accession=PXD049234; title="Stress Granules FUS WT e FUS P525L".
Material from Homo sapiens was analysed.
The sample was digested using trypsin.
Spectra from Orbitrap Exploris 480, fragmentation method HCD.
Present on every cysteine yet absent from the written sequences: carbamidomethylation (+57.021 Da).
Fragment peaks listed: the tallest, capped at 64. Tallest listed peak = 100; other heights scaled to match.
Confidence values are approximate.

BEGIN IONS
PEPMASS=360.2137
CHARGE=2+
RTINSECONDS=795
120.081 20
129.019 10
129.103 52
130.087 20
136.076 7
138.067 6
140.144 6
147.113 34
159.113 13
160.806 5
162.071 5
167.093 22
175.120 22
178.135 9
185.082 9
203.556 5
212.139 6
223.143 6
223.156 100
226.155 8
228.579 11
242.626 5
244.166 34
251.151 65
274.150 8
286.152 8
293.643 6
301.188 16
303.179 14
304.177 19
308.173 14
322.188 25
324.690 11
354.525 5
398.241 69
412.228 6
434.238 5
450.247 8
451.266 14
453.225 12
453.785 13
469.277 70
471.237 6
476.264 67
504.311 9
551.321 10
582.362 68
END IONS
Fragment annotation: 147.113 -> y1, 244.166 -> y2, 301.188 -> y3, 398.241 -> y4, 469.277 -> y5, 582.362 -> y6, 251.151 -> b2, 322.188 -> b3, 476.264 -> b5, 129.103 -> y1-H2O, 130.087 -> y1-NH3, 226.155 -> y2-H2O, 304.177 -> b3-H2O, 223.156 -> a2
Sequence: HIAPGPK
Assignment confidence: almost certain
Modifications: none | Molecular formula: C33H54N10O8 | Calculated mass: 718.4126 Da | Precursor mass error: +0.3 ppm | Explained intensity: 67% | Backbone bonds with an ion: 6 of 6 | From protein: Synemin (SYNM, O15061) | Neutral mass: 718.413 Da